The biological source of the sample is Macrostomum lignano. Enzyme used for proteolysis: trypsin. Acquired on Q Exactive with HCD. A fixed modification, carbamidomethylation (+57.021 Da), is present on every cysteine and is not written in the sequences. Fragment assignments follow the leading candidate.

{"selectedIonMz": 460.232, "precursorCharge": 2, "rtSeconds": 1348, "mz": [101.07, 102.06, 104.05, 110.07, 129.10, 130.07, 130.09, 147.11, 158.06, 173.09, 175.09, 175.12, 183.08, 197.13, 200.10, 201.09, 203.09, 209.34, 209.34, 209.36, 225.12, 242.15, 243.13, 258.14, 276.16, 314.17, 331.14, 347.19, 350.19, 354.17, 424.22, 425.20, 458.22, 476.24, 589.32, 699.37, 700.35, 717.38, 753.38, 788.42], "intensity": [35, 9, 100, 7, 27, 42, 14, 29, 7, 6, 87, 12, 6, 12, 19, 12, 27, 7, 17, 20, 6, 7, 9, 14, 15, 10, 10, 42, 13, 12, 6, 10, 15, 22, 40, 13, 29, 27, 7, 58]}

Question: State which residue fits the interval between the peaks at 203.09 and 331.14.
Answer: The peaks are 128.05 apart, matching glutamine (Q) with residue mass 128.06.

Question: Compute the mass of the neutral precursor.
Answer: M = (m/z − 1.00728) × 2 = 918.449 Da.

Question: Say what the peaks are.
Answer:
| m/z | ion |
|---|---|
| 147.11 | y1 |
| 276.16 | y2 |
| 347.19 | y3 |
| 476.24 | y4 |
| 589.32 | y5 |
| 717.38 | y6 |
| 788.42 | y7 |
| 203.09 | b2 |
| 331.14 | b3 |
| 129.10 | y1-H2O |
| 130.09 | y1-NH3 |
| 258.14 | y2-H2O |
| 458.22 | y4-H2O |
| 699.37 | y6-H2O |
| 700.35 | y6-NH3 |
| 350.19 | y6-H2O^2 |
| 175.09 | a2 |
| 173.09 | EA-CO internal |
| 183.08 | EA-H2O internal |
| 200.10 | AQ internal |
| 201.09 | EA internal |
| 225.12 | LE-H2O internal |
| 242.15 | QL internal |
| 243.13 | LE internal |
| 314.17 | LEA internal |
| 101.07 | immonium Q |
| 102.06 | immonium E |
| 104.05 | immonium M |

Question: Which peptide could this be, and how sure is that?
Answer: MAQLEAEK 0.99

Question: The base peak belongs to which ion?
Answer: m/z 104.05 corresponds to immonium M, i.e. the immonium ion of methionine.